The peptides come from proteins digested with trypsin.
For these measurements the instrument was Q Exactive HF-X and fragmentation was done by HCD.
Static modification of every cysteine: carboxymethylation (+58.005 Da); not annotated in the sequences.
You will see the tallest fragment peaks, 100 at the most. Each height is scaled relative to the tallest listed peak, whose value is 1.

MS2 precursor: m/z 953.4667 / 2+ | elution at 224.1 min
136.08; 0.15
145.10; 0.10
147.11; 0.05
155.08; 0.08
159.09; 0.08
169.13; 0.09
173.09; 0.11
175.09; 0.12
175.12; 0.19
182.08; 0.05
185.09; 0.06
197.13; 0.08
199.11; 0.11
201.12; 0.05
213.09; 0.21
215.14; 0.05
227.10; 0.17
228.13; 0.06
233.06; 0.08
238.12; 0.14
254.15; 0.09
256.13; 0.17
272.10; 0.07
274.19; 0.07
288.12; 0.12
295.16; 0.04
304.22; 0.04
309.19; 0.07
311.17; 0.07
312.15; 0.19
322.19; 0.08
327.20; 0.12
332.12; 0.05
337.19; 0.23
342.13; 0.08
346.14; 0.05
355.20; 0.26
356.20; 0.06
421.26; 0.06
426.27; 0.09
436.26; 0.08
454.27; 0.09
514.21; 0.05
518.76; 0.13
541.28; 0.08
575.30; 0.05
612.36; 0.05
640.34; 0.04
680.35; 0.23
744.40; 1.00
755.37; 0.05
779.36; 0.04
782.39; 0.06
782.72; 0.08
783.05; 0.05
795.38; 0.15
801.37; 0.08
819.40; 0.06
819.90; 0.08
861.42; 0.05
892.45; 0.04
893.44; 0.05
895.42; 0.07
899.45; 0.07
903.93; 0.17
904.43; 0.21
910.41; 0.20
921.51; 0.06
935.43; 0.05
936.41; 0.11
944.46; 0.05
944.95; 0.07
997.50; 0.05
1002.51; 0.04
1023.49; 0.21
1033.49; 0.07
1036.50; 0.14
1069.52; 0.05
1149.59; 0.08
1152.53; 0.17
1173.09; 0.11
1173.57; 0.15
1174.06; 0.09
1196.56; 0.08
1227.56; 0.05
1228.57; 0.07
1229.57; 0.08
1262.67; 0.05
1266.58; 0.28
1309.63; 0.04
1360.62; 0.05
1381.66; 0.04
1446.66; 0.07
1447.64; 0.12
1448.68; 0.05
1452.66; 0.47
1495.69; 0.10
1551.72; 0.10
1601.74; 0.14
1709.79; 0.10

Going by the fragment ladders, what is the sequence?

The neutral mass is 1904.919 Da for the 2+ precursor at m/z 953.4667.

Here is the y series, read from the C-terminus and starting from water plus a proton (19.018):
y1 175.12: +156.10 = R
y2 322.19: +147.07 = F
y3 421.26: +99.07 = V
y5 680.35: +259.09 = a gap (could be M + Q, in either order)
y6 795.38: +115.03 = D
y7 910.41: +115.03 = D
y8 1023.49: +113.08 = L/I
y9 1152.53: +129.04 = E
y10 1266.58: +114.05 = N
y11 1452.66: +186.08 = W
y12 1551.72: +99.06 = V
y14 1709.79: +158.07 = a gap (could be A + S, or G + T, in either order)
MH+ minus the last y ion: 196.14 = a gap (could be P + V, in either order)

b ladder, starting at 1.007 for a proton, read from the N-terminus:
b2 197.13: +196.12 = a gap (could be P + V, in either order)
b3 254.15: +57.02 = G
b4 355.20: +101.05 = T
b5 454.27: +99.07 = V

Sequence with mass gaps: {196.12}GTVWNELDD{259.09}VFR. Any L could be I.

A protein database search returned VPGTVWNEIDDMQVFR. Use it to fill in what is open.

Gap 196.12 -> VP (196.121)
Gap 259.09 -> MQ (259.099)
Peptide mass: 1904.909 Da (calculated).

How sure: 0.99
What each peak is:
  159.09 imm W
  169.13 a2
  175.12 y1
  197.13 b2
  238.12 PGT-H2O internal
  254.15 b3
  256.13 PGT internal
  322.19 y2
  327.20 a4
  337.19 b4-H2O
  355.20 b4
  421.26 y3
  426.27 a5
  436.26 b5-H2O
  454.27 b5
  541.28 PGTVW internal
  680.35 y5
  795.38 y6
  895.42 y15-NH3++
  903.93 y15++
  904.43 y15++ iso1
  910.41 y7
  944.46 parent-H2O++
  944.95 parent-NH3++
  1023.49 y8
  1152.53 y9
  1266.58 y10
  1452.66 y11
  1551.72 y12
  1709.79 y14